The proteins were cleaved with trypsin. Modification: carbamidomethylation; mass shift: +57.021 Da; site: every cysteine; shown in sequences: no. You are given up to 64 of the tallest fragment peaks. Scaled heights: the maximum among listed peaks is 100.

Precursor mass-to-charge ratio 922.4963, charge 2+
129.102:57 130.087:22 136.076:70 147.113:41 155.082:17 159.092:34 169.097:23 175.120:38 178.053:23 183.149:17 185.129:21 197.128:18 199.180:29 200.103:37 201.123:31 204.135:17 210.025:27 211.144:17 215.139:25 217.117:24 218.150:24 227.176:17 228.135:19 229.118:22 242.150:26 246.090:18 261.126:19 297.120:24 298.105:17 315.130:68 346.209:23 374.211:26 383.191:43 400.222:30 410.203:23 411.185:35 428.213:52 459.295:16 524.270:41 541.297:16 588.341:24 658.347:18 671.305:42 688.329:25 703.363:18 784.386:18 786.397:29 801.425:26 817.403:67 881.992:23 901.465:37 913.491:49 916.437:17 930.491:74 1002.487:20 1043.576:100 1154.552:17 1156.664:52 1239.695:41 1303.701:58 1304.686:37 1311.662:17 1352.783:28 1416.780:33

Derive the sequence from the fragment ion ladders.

The precursor's neutral mass is 1842.978 Da, given m/z 922.4963 and charge 2+.

Take water plus a proton (19.018) as the start and read the y series from the C-terminus:
y1 147.113: +128.095 = K
y2 218.150: +71.037 = A
y3 346.209: +128.059 = Q
y4 459.295: +113.086 = L/I
y5 588.341: +129.046 = E
y6 703.363: +115.022 = D
y7 817.403: +114.040 = N
y8 930.491: +113.088 = L/I
y9 1043.576: +113.085 = L/I
y10 1156.664: +113.088 = L/I
y11 1303.701: +147.037 = M(+15.99)
y12 1416.780: +113.079 = L/I
Last y ion to MH+: 427.21 = a stretch of undetermined residues

b series, read from the N-terminus, starting from a proton (1.007):
b2 200.103: +199.096 = a gap consistent with A + Q
b3 315.130: +115.027 = D
b4 428.213: +113.083 = L/I
b5 541.297: +113.084 = L/I
b6 688.329: +147.032 = M(+15.99)
b7 801.425: +113.096 = L/I

These steps get as far as <199.096>DLLM(ox)LLLNDELQAK, leaving the gaps open. L stands for leucine or isoleucine, which have the same mass.

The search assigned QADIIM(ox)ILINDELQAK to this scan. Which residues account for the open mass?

199.096 Da is QA, whose residues add up to 199.096.
The whole peptide comes to 1842.976 Da, against 1842.978 measured.

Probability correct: 99%
Peak annotations:
m/z 1043.58: y9
m/z 930.49: y8
m/z 315.13: b3
m/z 817.40: y7
m/z 1303.70: y11
m/z 129.10: y1-H2O
m/z 428.21: b4
m/z 1156.66: y10
m/z 913.49: precursor-H2O++
m/z 671.31: b6-NH3
m/z 147.11: y1
m/z 1239.70: y11-CH4SO
m/z 524.27: b5-NH3
m/z 200.10: b2
m/z 411.19: b4-NH3
m/z 1416.78: y12
m/z 201.12: y2-NH3
m/z 400.22: a4
m/z 199.18: int II-CO
m/z 1352.78: y12-CH4SO
m/z 374.21: int IIM(ox)
m/z 242.15: int LQ
m/z 801.43: b7
m/z 688.33: b6
m/z 297.12: b3-H2O
m/z 588.34: y5
m/z 218.15: y2
m/z 346.21: y3
m/z 410.20: b4-H2O
m/z 229.12: int DI
m/z 130.09: y1-NH3
m/z 228.14: int IN
m/z 261.13: int IM(ox)
m/z 703.36: y6
m/z 784.39: b7-NH3
m/z 298.11: b3-NH3
m/z 227.18: int II
m/z 459.30: y4
m/z 541.30: b5